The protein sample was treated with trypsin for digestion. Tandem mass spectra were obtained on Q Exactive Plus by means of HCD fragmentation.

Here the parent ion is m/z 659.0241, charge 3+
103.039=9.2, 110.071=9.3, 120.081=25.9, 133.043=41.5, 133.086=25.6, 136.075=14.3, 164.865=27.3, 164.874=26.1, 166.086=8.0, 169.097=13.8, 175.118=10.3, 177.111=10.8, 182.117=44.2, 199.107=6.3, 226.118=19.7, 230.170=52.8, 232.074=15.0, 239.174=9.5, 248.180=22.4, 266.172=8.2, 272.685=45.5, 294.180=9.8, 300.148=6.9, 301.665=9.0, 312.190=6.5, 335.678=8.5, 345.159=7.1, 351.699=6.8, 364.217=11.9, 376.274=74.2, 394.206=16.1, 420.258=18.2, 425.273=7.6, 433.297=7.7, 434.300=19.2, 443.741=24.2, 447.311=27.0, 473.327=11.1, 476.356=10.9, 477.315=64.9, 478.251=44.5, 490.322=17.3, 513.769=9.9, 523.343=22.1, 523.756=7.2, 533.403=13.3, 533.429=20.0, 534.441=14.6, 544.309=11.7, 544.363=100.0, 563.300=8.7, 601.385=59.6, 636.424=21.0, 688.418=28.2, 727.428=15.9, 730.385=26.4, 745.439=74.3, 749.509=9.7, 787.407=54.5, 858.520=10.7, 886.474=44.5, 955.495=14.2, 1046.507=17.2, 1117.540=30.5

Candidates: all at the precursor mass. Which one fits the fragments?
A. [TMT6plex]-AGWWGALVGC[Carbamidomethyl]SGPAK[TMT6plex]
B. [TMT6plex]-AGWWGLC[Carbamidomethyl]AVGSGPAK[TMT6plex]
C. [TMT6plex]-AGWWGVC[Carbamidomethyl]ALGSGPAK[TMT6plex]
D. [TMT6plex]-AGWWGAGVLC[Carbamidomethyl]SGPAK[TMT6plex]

[TMT6plex]-AGWWGVC[Carbamidomethyl]ALGSGPAK[TMT6plex] (C).

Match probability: 99%
Assignments: y3 = 544.363, y6 = 745.439, y1 = 376.274, y4 = 601.385, b5 = 787.407, intact tag = 230.170, y3++ = 272.685, b6 = 886.474, imm(C(cam)) = 133.043, b8 = 1117.540, y5 = 688.418, y2 = 447.311, b4 = 730.385, GPA internal = 226.118, b7 = 1046.507, y6-H2O = 727.428, C[Carbamidomethyl]A internal = 232.074, PA internal = 169.097, y6-H2O++ = 364.217, b3 = 544.309, y7 = 858.520, C[Carbamidomethyl]AL internal = 345.159